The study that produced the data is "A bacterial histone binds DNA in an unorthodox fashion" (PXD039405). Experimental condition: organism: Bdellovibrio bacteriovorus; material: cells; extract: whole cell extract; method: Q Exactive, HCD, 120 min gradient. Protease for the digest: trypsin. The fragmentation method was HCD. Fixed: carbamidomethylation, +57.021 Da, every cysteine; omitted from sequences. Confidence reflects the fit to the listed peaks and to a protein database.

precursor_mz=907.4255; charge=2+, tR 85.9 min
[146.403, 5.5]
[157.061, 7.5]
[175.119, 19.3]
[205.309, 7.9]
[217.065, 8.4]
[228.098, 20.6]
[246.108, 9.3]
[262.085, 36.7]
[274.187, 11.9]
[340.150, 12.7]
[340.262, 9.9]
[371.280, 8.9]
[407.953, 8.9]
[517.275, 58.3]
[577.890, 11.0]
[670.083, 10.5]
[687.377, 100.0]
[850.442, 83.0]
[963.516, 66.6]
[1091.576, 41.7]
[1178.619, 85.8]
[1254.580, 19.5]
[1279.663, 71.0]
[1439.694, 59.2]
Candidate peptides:
1) SSAECTSQLYGINEVR [confident, 99%]
Modifications: only the fixed ones; Calculated monoisotopic mass: 1812.8312 Da; Precursor error: +2.9 ppm; Share of listed intensity explained: 87%; Cleavages seen: 11 of 15; From protein: Uncharacterized protein (B9G79_13870, A0A1Z3NAX9); Protein positions: 97-112; Protein's organism: Bdellovibrio bacteriovorus; Precursor neutral mass: 1812.836 Da
Fragment annotation:
[146.403, 5.5] unknown
[157.061, 7.5] b2-H2O
[175.119, 19.3] y1
[205.309, 7.9] unknown
[217.065, 8.4] unknown
[228.098, 20.6] b3-H2O
[246.108, 9.3] b3
[262.085, 36.7] int. CT
[274.187, 11.9] y2
[340.150, 12.7] unknown
[340.262, 9.9] unknown
[371.280, 8.9] unknown
[407.953, 8.9] unknown
[517.275, 58.3] y4
[577.890, 11.0] unknown
[670.083, 10.5] unknown
[687.377, 100.0] y6
[850.442, 83.0] y7
[963.516, 66.6] y8
[1091.576, 41.7] y9
[1178.619, 85.8] y10
[1254.580, 19.5] unknown
[1279.663, 71.0] y11
[1439.694, 59.2] y12